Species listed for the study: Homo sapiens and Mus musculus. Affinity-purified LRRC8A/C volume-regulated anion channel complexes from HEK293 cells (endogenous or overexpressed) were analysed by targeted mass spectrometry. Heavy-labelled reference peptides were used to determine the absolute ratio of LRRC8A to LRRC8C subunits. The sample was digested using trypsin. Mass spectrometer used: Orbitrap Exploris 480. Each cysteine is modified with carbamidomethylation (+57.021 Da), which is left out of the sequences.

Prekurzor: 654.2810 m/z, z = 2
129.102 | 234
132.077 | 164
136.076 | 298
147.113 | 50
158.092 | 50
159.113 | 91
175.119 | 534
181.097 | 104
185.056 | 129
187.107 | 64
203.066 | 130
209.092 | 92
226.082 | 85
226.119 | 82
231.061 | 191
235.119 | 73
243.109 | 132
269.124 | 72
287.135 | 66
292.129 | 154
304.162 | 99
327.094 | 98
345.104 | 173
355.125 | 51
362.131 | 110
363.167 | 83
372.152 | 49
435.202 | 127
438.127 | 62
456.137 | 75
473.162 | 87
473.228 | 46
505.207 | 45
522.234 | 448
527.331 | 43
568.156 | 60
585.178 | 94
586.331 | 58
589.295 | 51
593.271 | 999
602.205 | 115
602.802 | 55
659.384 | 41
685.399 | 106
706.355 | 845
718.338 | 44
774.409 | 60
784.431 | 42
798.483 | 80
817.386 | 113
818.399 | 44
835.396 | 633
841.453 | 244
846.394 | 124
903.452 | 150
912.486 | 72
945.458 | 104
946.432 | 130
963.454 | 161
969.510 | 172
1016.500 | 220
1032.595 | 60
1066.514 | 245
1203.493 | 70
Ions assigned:
y1: 175.119
y2: 304.162
y3: 435.202
y4: 522.234
y5: 593.271
y6: 706.355
y7: 835.396
y8: 963.454
b2: 231.061
b3: 345.104
b4: 473.162
b5: 602.205
y1-NH3: 158.092
y2-NH3: 287.135
y4-NH3: 505.207
y7-H2O: 817.386
y8-NH3: 946.432
y8-H2O 2+: 473.228
b3-H2O: 327.094
b4-NH3: 456.137
b5-NH3: 585.178
a2: 203.066
int. NQ: 243.109
int. NQE: 372.152
Assignment: DDNQEIASMER 99%
Modifications: none | Elemental formula: C50H82N16O23S | Theoretical neutral mass: 1306.5459 Da | Precursor mass error: +1.1 ppm | Bonds covered: 9 of 10 | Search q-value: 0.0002 | Protein match: Intraflagellar transport protein 74 homolog (IFT74, Q96LB3) | Position in protein: 314-324 | Organism: Homo sapiens | Precursor neutral mass: 1306.547 Da | Order not fixed by the main ion series: none